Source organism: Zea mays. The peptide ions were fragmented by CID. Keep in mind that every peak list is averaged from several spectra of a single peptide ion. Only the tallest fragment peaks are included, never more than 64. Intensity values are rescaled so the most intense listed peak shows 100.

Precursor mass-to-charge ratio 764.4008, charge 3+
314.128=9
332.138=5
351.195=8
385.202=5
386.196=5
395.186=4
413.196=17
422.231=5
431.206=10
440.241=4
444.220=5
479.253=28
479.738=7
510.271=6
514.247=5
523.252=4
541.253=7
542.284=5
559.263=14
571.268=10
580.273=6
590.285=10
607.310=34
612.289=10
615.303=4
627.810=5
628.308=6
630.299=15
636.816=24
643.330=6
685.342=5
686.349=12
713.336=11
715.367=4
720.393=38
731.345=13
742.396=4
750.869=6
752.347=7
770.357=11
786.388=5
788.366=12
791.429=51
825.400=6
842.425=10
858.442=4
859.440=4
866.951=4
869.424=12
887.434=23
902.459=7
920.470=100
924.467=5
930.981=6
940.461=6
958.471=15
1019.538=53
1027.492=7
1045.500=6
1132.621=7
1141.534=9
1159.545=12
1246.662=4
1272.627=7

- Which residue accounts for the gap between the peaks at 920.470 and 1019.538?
  Spacing 99.068 -> valine (V), residue mass 99.068.

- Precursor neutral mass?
  A neutral mass of 2290.181 Da follows from (m/z − 1.00728) × 3.

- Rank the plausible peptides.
  ETTVQATGVASNLVEAIQGAGFK
Confidence: 0.99

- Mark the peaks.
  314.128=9 [b(3)-H2O]
332.138=5 [b(3)]
351.195=8 [y(3)]
385.202=5 [?]
386.196=5 [ASNL internal]
395.186=4 [?]
413.196=17 [b(4)-H2O]
422.231=5 [y(4)]
431.206=10 [b(4)]
440.241=4 [?]
444.220=5 [?]
479.253=28 [y(5)]
479.738=7 [?]
510.271=6 [y(10)²⁺]
514.247=5 [?]
523.252=4 [?]
541.253=7 [b(5)-H2O]
542.284=5 [?]
559.263=14 [b(5)]
571.268=10 [?]
580.273=6 [?]
590.285=10 [y(6)-NH3]
607.310=34 [y(6)]
612.289=10 [b(6)-H2O]
615.303=4 [?]
627.810=5 [?]
628.308=6 [?]
630.299=15 [b(6)]
636.816=24 [?]
643.330=6 [?]
685.342=5 [?]
686.349=12 [?]
713.336=11 [b(7)-H2O]
715.367=4 [?]
720.393=38 [y(7)]
731.345=13 [b(7)]
742.396=4 [?]
750.869=6 [?]
752.347=7 [?]
770.357=11 [b(8)-H2O]
786.388=5 [?]
788.366=12 [b(8)]
791.429=51 [y(8)]
825.400=6 [?]
842.425=10 [?]
858.442=4 [y(18)-NH3²⁺]
859.440=4 [a(9)]
866.951=4 [y(18)²⁺]
869.424=12 [b(9)-H2O]
887.434=23 [b(9)]
902.459=7 [y(9)-H2O]
920.470=100 [y(9)]
924.467=5 [?]
930.981=6 [y(19)²⁺]
940.461=6 [b(10)-H2O]
958.471=15 [b(10)]
1019.538=53 [y(10)]
1027.492=7 [b(11)-H2O]
1045.500=6 [b(11)]
1132.621=7 [y(11)]
1141.534=9 [b(12)-H2O]
1159.545=12 [b(12)]
1246.662=4 [y(12)]
1272.627=7 [b(13)]